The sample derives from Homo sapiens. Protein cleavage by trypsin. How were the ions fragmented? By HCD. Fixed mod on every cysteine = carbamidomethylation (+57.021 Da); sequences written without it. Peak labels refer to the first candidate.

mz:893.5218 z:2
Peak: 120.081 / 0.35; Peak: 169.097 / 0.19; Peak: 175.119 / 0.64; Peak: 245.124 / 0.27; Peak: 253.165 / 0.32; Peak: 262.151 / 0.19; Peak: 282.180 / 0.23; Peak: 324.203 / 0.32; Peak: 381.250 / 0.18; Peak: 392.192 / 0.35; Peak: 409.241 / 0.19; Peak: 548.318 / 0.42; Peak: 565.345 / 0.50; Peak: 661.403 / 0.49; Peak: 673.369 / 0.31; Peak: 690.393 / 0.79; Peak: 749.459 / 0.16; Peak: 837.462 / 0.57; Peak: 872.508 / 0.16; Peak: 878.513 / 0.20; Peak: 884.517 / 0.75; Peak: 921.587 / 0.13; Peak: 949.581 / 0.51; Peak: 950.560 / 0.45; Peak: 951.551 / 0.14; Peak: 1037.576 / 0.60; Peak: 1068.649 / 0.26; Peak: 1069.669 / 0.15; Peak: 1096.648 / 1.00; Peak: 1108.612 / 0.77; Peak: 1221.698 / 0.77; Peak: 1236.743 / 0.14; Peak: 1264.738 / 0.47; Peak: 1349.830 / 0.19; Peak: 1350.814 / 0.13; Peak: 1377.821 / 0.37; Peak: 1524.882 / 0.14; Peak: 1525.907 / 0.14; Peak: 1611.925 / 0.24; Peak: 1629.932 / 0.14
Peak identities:
175.119	y1 +R
262.151	y2 +S
690.393	y6
837.462	y7 +F
1037.576	y9 +SL
1108.612	y10 +A
1221.698	y11 +L
409.241	b4
565.345	b5 +R
749.459	b7 +LA
949.581	b9 +SL
1096.648	b10 +F
1264.738	b12 +PA
1377.821	b13 +L
1524.882	b14 +F
1611.925	b15 +S
245.124	y2-NH3
392.192	y3-NH3
673.369	y6-NH3
548.318	b5-NH3
661.403	b6-NH3
381.250	a4
921.587	a9
1068.649	a10
1236.743	a12
1349.830	a13
884.517	parent-H2O(2+)
169.097	int PA
282.180	int PAL
120.081	immonium F
Peptide call: [-17.0265]-QLALRLASLFPALFSR
ID confidence: confident, 99%
Mods: cyclisation to pyroglutamate on the N-terminus
Error: -0.6 ppm
Intensity explained: 85%
Backbone bonds with an ion: 10 of 15
Source protein: Multiple inositol polyphosphate phosphatase 1 (MINPP1, Q9UNW1)
Protein's organism: Homo sapiens
Neutral mass: 1785.029 Da